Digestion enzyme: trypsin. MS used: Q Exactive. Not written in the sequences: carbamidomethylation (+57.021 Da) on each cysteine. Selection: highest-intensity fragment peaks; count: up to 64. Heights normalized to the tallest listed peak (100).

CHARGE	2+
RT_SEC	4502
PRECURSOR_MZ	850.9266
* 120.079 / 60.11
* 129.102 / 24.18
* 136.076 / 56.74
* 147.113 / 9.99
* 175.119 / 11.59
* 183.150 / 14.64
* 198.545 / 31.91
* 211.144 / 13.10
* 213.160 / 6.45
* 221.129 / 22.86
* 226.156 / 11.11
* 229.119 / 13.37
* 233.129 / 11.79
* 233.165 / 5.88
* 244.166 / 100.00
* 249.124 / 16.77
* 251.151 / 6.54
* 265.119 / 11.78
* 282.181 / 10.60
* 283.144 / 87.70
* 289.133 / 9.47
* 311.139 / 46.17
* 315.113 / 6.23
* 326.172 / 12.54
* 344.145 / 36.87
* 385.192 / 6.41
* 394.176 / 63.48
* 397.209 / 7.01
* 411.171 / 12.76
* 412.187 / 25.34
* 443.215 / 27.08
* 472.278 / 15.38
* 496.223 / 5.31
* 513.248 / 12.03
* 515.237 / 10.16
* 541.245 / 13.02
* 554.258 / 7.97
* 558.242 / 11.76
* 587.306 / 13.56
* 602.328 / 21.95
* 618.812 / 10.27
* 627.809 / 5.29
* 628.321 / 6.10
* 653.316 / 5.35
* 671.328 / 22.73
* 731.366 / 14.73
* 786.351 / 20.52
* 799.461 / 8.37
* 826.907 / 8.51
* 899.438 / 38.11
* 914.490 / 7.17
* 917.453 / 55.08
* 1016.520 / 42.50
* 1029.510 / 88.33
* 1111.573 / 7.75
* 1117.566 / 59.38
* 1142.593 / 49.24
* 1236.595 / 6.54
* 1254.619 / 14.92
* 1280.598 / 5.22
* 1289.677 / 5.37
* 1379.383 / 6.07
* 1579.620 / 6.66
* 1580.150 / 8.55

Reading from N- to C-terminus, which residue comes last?
Lysine, i.e. K.

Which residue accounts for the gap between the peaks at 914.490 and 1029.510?
Peak-to-peak difference 115.020; matches asparagine (N) with deamidation, residue mass 115.027.

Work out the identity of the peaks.
120.079	immonium F
129.102	y1-H2O
136.076	immonium Y
147.113	y1
213.160	IV internal
221.129	TF-CO internal
226.156	y2-H2O
229.119	IN(deam) internal
244.166	y2
249.124	TF internal
265.119	YT internal
283.144	a2
311.139	b2
326.172	LDP internal
344.145	IN(deam)D internal
394.176	b3-H2O
412.187	b3
443.215	N(deam)DIV internal
472.278	y4
541.245	b4-H2O
587.306	y5
799.461	y7
914.490	y8
1029.510	y9
1142.593	y10

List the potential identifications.
* FYTFIN(deam)DIVDLDPK [99%]

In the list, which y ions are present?
y1, y2, y4, y5, y7, y8, y9 and y10.

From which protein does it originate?
Transcription elongation factor GreA (greA, A0A0B7GV08, Treponema phagedenis), residues 694 to 707.

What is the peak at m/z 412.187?
Ion b3 is the peak at m/z 412.187: the first 3 residues (FYT), charge 1+.